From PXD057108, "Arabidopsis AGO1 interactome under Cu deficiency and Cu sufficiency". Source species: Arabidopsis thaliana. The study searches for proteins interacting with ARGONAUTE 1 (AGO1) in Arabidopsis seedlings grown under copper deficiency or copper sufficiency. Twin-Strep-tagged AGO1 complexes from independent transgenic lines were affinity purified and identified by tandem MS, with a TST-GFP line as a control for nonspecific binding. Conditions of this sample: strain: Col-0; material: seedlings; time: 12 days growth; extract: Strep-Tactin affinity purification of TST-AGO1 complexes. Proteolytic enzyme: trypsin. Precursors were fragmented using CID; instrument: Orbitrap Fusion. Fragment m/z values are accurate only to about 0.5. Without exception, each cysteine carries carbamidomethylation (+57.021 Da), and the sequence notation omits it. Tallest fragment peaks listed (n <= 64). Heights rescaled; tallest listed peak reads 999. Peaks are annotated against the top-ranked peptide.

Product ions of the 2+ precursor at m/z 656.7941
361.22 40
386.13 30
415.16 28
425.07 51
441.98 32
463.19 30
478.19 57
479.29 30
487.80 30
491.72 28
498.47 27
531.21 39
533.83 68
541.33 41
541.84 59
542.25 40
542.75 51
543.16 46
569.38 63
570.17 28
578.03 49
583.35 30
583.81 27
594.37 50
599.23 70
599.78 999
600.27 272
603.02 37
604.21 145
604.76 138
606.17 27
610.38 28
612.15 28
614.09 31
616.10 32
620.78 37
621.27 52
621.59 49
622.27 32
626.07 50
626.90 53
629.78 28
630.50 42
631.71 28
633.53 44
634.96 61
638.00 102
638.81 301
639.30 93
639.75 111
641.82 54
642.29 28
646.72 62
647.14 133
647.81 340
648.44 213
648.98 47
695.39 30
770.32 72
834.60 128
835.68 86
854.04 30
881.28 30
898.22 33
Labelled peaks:
y(6)	770.32
b(4)	415.16
b(5)	543.16
b(6)	600.27
p-H2O 2+	647.81
Plausible peptides:
#1 TGQQQGCCFVK - 0.98
Mods: only the fixed ones; Theoretical neutral mass: 1311.5700 Da; Backbone bonds with an ion: 3 of 10; Order not shown by the fragments: T1-Q4, C7-K11